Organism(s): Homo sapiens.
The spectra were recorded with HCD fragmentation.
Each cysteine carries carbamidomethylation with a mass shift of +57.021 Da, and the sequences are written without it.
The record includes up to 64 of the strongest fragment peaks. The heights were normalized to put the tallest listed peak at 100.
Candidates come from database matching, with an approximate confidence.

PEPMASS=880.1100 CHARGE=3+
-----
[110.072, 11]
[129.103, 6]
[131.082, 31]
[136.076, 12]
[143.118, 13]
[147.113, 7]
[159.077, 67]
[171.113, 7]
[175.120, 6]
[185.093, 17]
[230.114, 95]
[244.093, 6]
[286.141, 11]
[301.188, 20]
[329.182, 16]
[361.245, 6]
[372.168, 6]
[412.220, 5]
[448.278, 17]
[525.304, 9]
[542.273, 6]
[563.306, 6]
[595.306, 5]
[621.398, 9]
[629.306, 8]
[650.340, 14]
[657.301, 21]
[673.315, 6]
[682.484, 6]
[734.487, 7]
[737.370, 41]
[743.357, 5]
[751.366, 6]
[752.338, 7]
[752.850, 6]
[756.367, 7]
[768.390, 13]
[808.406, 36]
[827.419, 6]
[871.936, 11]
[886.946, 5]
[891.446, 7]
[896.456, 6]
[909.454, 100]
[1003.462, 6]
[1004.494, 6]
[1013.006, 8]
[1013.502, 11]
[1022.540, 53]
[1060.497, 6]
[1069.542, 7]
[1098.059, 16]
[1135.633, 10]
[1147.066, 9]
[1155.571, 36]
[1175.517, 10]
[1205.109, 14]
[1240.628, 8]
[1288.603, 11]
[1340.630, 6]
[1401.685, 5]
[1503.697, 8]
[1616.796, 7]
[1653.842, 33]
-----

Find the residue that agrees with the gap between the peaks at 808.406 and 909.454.
The gap is 101.048, which matches threonine (T), residue mass 101.048.

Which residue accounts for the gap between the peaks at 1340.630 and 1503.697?
Here the gap is 163.067, a match for tyrosine (Y) with its residue mass of 163.063.

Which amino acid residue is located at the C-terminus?
Lysine (K)

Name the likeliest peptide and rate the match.
SAAVN[Deamidated]GLSFHPSGNYLITASSDSTLK
Probability correct: 99%
Other contenders: -

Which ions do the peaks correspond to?
147.11 is y1, 361.25 is y3, 448.28 is y4, 563.31 is y5, 650.34 is y6, 737.37 is y7, 808.41 is y8, 909.45 is y9, 1022.54 is y10, 1135.63 is y11, 1653.84 is y16, 827.42 is y16²⁺, 1013.01 is y19²⁺, 1069.54 is y20²⁺, 1098.06 is y21²⁺, 1155.57 is y22²⁺, 1205.11 is y23²⁺, 1240.63 is y24²⁺, 159.08 is b2, 230.11 is b3, 329.18 is b4, 1340.63 is b14, 1503.70 is b15, 1616.80 is b16, 129.10 is y1-H2O, 891.45 is y9-H2O, 886.95 is y17-H2O²⁺, 1004.49 is y19-NH3²⁺, 1147.07 is y22-NH3²⁺, 131.08 is a2, 301.19 is a4, 143.12 is int AV-CO, 171.11 is int AV, 185.09 is int PS, 286.14 is int AVN[Deamidated], 372.17 is int SFH, 110.07 is imm H, 136.08 is imm Y, 1013.50 is y19²⁺ iso1